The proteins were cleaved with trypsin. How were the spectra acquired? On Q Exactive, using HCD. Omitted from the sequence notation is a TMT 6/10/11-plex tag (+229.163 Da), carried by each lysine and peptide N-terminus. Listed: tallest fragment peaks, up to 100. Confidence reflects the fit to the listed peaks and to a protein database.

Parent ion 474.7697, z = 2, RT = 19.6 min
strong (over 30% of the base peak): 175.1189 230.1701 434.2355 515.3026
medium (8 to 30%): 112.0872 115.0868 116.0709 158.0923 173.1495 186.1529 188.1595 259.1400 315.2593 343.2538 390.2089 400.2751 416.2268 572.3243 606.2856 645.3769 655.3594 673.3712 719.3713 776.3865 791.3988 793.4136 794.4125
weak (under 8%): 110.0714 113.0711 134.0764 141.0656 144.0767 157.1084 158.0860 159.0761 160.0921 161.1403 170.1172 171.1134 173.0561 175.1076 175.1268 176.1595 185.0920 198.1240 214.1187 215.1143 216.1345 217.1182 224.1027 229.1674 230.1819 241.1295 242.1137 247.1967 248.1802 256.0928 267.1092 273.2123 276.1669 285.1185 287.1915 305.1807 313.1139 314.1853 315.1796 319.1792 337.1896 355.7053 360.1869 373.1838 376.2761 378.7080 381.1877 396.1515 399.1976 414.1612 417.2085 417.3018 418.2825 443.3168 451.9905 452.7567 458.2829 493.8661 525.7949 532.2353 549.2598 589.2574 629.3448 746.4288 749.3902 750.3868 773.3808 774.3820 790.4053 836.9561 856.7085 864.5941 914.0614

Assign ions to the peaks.
- 175.1189: y1
- 276.1669: y2
- 434.2355: y4
- 549.2598: y5
- 606.2856: y6
- 343.2538: b1
- 400.2751: b2
- 515.3026: b3
- 572.3243: b4
- 673.3712: b5
- 157.1084: y1-H2O
- 158.0923: y1-NH3
- 259.1400: y2-NH3
- 360.1869: y3-NH3
- 416.2268: y4-H2O
- 417.2085: y4-NH3
- 532.2353: y5-NH3
- 589.2574: y6-NH3
- 655.3594: b5-H2O
- 315.2593: a1
- 645.3769: a5
- 141.0656: internal-GT-H2O
- 159.0761: internal-GT
- 173.0561: internal-GD
- 112.0872: R-NH3 immonium
- 230.1701: cleaved tag

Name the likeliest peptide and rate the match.
LGDGTTR [0.99]

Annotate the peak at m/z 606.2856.
The ion y6 accounts for m/z 606.2856: the last 6 residues (GDGTTR), charge 1+.

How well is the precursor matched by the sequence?
Theoretical m/z 474.7692; mass error +1.0 ppm.

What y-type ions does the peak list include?
y1, y2, y4, y5 and y6.